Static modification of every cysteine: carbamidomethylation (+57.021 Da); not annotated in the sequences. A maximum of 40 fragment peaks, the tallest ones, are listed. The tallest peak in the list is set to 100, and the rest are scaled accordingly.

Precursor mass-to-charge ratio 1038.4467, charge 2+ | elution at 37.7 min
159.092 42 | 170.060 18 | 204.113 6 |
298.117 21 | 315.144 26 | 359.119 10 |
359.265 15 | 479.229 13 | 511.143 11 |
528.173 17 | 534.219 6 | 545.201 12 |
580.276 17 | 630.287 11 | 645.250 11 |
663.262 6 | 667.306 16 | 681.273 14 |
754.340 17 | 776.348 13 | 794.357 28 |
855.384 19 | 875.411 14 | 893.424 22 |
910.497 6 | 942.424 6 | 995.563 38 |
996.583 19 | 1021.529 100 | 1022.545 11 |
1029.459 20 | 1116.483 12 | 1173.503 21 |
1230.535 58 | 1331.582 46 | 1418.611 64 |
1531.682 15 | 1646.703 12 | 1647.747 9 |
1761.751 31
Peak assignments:
159.09 W immonium
298.12 b2-NH3
315.14 b2
359.12 internal QDD
479.23 y4
528.17 b4-NH3
545.20 b4
580.28 y5
667.31 y6
754.34 y7
855.38 y8
942.42 y9
1029.46 y10
1116.48 y11
1173.50 y12
1230.54 y13
1331.58 y14
1418.61 y15
1531.68 y16
1646.70 y17
1761.75 y18
Possible peptides: {"WQDDLSTGGSSSTSSTCTKA": "99%"}
Precursor error: +1.9 ppm
Share of listed intensity explained: 58%
Protein's organism: Homo sapiens
Neutral mass: 2074.879 Da
Order not fixed by the main ion series: W1-Q2, C17-A20

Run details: Taxonomy: Homo sapiens. Experimental condition: strain: U2OS; treatment: hydroxyurea; time: 24 h; extract: His10-SUMO-2 conjugate purification (denaturing). Fragmented by HCD.